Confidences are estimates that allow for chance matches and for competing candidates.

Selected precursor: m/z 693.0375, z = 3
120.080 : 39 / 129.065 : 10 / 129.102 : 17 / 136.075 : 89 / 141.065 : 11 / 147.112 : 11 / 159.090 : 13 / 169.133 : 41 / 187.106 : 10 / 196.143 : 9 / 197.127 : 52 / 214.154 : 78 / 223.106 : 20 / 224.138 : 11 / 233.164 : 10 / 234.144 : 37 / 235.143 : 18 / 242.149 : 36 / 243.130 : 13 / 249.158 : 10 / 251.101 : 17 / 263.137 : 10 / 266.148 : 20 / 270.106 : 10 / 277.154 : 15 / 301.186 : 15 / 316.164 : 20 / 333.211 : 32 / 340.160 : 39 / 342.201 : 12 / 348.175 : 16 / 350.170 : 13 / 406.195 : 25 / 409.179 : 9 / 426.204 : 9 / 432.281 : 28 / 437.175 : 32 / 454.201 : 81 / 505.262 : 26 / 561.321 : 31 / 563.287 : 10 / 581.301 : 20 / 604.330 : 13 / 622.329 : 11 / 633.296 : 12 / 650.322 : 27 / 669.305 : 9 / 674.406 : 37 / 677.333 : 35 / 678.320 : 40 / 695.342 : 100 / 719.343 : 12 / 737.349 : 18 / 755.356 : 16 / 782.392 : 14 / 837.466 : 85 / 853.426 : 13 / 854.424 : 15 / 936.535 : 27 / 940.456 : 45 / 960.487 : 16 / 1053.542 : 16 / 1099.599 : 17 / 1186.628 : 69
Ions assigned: 147.112: y1, 234.144: y2, 333.211: y3, 432.281: y4, 561.321: y5, 674.406: y6, 837.466: y7, 936.535: y8, 1099.599: y9, 1186.628: y10, 242.149: b2, 581.301: b6, 695.342: b7, 129.102: y1-H2O, 224.138: b2-H2O, 563.287: b6-H2O, 677.333: b7-H2O, 678.320: b7-NH3, 960.487: b10-H2O, 214.154: a2, 169.133: internal PV-CO, 187.106: internal VS, 197.127: internal PV, 223.106: internal SY-CO, 235.143: internal YV-CO, 243.130: internal LE, 249.158: internal YL-CO, 251.101: internal SY, 263.137: internal YV, 277.154: internal YL, 340.160: internal QNP, 342.201: internal LEV, 350.170: internal VSY, 406.195: internal YLE, 454.201: internal PGGQN, 505.262: internal VYLE, 136.075: Imm-Y
Candidate sequences:
- QLPGGQNPVSYVYLEVVSK: 0.99
Modified residues: none; Error: +0.7 ppm; Matched intensity: 73%; Bond coverage: 13 of 18; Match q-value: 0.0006; Organism: Homo sapiens; Order taken from the database: Q1-L2, P3-Q6, P8-V9

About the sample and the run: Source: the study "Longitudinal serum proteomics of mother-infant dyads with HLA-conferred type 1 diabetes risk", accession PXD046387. The specimen is from Homo sapiens. Conditions of this sample: material: cord blood serum; clinical group: HLA-conferred type 1 diabetes risk; time: birth. Proteins were digested with trypsin. Fragmentation by HCD; spectra measured on Q Exactive HF.